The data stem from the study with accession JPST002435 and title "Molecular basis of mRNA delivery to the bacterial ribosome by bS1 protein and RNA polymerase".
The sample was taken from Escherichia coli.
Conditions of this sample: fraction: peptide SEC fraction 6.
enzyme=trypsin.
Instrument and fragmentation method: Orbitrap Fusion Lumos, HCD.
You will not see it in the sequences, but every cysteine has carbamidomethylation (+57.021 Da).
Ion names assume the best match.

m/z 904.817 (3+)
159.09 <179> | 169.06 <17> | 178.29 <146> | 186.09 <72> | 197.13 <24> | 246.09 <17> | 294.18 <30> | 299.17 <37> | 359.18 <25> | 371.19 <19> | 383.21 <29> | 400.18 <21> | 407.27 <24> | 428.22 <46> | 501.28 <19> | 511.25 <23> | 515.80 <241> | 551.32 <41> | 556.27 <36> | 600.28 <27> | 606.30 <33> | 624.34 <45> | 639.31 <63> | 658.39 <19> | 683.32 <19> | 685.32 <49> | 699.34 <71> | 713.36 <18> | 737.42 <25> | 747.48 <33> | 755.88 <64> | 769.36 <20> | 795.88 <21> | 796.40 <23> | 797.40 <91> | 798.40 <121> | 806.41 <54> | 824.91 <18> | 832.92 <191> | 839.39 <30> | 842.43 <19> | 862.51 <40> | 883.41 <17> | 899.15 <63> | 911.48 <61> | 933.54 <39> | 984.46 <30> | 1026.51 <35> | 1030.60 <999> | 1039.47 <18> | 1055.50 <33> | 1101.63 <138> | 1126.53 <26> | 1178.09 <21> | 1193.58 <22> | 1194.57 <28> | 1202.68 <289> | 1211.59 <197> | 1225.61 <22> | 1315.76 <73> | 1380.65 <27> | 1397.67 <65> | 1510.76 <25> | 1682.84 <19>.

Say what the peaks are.
159.09 immonium W
169.06 b2-NH3
186.09 b2
294.18 y2
299.17 b3
371.19 internal QLE
407.27 y3
428.22 b4
511.25 internal PADLN
515.80 y9²⁺
551.32 y10²⁺
556.27 b5
624.34 internal PADLNI
658.39 y12²⁺
685.32 b6
747.48 y6
798.40 b7
862.51 y7
899.15 p-NH3³⁺
911.48 b8
933.54 y8
1026.51 b9
1030.60 y9
1101.63 y10
1193.58 b11-H2O
1194.57 b11-NH3
1202.68 y11
1211.59 b11
1315.76 y12
1380.65 b12-NH3
1397.67 b12
1510.76 b13
1682.84 b15

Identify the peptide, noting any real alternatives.
GQLEQEILDNAWLTAPADLNILFK (99%)

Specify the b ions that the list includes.
b2, b3, b4, b5, b6, b7, b8, b9, b11, b12, b13 and b15.

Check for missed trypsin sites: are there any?
The peptide contains none.